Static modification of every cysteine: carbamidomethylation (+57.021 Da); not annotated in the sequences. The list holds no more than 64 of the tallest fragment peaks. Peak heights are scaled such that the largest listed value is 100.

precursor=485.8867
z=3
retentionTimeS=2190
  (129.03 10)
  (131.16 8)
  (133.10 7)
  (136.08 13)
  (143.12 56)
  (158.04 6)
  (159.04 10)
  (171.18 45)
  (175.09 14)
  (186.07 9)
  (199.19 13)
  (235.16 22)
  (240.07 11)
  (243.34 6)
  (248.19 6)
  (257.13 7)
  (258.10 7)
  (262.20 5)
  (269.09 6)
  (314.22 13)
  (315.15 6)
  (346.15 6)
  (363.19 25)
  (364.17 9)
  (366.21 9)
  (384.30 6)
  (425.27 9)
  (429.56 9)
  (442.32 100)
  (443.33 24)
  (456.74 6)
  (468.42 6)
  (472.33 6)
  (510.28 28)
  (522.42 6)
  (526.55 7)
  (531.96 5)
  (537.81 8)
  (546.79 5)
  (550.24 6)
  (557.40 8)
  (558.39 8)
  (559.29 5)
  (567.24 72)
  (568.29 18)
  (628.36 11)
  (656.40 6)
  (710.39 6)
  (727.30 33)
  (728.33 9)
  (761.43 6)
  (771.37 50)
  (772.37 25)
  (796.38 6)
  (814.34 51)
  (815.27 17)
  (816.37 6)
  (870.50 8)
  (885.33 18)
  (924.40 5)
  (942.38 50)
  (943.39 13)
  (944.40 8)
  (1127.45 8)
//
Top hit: GISAGQGASCGFGMR [very strong, 99%]
Formula: C58H94N20O20S2 | Monoisotopic mass: 1454.6395 Da | Error: -0.8 ppm | Bonds covered: 10 of 14 | From protein: Large ribosomal subunit protein uL15c (RPL15, P25873) | Residues: 102-116 | Precursor neutral mass: 1454.638 Da
Fragment assignments:
  143.12 a2
  158.04 y1-17
  171.18 b2
  175.09 y1
  240.07 b3-18
  346.15 y3-17
  363.19 y3
  364.17 y3 iso1
  510.28 y4
  550.24 y5-17
  567.24 y5
  568.29 y5 iso1
  727.30 y6
  728.33 y6 iso1
  796.38 y7-18
  814.34 y7
  815.27 y7 iso1
  885.33 y8
  924.40 y9-18
  942.38 y9
  943.39 y9 iso1
  1127.45 y11

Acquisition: The sample analysed here came from Arabidopsis thaliana. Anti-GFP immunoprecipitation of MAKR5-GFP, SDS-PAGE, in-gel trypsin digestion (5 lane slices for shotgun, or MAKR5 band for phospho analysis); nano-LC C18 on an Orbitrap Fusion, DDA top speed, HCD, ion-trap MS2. Sample details: treatment: CLE45 peptide; material: roots; dose: 20 nM; time: 3 h treatment; extract: anti-GFP immunoprecipitate, gel lane 15-250 kDa. Cleaved with trypsin. The mass spectrometer used for acquisition was Orbitrap Fusion. MS2 resolution: low (0.5 m/z tolerance).